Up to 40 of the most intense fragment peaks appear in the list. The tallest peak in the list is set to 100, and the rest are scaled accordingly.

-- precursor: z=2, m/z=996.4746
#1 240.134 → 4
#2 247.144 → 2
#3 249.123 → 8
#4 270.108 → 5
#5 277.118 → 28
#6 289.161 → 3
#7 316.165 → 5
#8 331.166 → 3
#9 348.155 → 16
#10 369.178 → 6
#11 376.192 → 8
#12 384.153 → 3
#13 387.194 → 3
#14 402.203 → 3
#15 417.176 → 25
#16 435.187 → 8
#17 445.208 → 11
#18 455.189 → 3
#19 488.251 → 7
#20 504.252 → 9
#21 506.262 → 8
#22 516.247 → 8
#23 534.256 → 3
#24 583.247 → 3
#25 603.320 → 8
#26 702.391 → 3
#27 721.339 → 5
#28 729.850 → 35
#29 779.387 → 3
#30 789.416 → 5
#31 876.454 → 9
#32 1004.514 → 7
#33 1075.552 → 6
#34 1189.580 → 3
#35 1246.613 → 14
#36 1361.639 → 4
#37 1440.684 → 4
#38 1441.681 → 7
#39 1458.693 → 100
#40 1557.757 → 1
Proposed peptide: FEASVPDGNAQSSVVQSGGR - 99%
Modifications: none
Calculated monoisotopic mass: 1990.9344 Da
Cleavages seen: 16 of 19
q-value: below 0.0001
From protein: Lipoprotein (MXAN_1426, Q1DCE0)
Position in protein: 87-106
Measured neutral mass: 1990.935 Da
Order not shown by the fragments: F1-E2, G18-R20
Peak assignments:
1458.693 y15
729.850 y15++
277.118 b2
417.176 b4-H2O
348.155 b3
1246.613 y13
876.454 y9
504.252 y5
506.262 a5
376.192 y4
603.320 y6
249.123 a2
435.187 b4
516.247 b5-H2O
1004.514 y10
1441.681 y15-H2O isotope
369.178 int VPDG
1075.552 y11
721.339 y15-NH3++
270.108 int PDG
789.416 y8
1440.684 y15-H2O
1361.639 y14
289.161 y3
779.387 y16++
1189.580 y12
583.247 int PDGNAQ
455.189 int PDGNA
384.153 int PDGN
702.391 y7
534.256 b5
1557.757 y16

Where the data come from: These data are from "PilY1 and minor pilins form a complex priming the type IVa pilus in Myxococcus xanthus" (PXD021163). The sample derives from Myxococcus xanthus DK 1622. Experimental condition: strain: DK1622 derivative. Enzyme used for proteolysis: trypsin. Data acquired on Q Exactive.